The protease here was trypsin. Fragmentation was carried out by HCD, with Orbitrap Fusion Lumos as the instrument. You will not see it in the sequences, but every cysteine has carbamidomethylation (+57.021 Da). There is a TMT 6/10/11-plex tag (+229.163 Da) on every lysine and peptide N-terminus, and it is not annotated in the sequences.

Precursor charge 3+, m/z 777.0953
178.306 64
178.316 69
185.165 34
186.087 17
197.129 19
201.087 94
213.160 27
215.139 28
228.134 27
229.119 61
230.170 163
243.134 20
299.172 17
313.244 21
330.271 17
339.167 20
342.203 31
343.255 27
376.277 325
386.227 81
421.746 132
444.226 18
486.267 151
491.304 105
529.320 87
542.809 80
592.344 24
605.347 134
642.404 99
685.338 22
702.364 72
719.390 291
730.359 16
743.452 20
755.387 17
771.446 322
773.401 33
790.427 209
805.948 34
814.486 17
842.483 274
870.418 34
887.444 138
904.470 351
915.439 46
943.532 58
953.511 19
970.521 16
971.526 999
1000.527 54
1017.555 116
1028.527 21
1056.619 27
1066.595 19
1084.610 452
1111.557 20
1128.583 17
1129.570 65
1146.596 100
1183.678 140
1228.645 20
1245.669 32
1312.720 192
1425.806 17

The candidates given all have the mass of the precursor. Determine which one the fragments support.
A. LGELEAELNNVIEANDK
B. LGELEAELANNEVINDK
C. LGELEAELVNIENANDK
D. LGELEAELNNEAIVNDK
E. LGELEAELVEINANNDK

LGELEAELVEINANNDK (E). Matched ions (b and y): 12 for A, 11 for B, 14 for C, 12 for D and 19 for E.

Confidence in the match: almost certain
What each peak is: [(185.17, "int LV-CO"), (186.09, "int NA"), (201.09, "int EA"), (213.16, "int LV"), (215.14, "int EL-CO"), (228.13, "int IN"), (229.12, "int VE"), (230.17, "tag ion"), (243.13, "int EL"), (299.17, "int INA"), (342.20, "int ELV"), (343.26, "b1"), (376.28, "y1"), (444.23, "y6-NH3^2"), (491.30, "y2"), (529.32, "b3"), (605.35, "y3"), (642.40, "b4"), (702.36, "y4-NH3"), (719.39, "y4"), (743.45, "a5"), (771.45, "b5"), (773.40, "y5-NH3"), (790.43, "y5"), (814.49, "a6"), (842.48, "b6"), (887.44, "y6-NH3"), (904.47, "y6"), (943.53, "a7"), (953.51, "b7-H2O"), (971.53, "b7"), (1000.53, "y7-NH3"), (1017.56, "y7"), (1056.62, "a8"), (1066.60, "b8-H2O"), (1084.61, "b8"), (1128.58, "y8-H2O"), (1129.57, "y8-NH3"), (1146.60, "y8"), (1183.68, "b9"), (1228.65, "y9-NH3"), (1245.67, "y9"), (1312.72, "b10"), (1425.81, "b11")]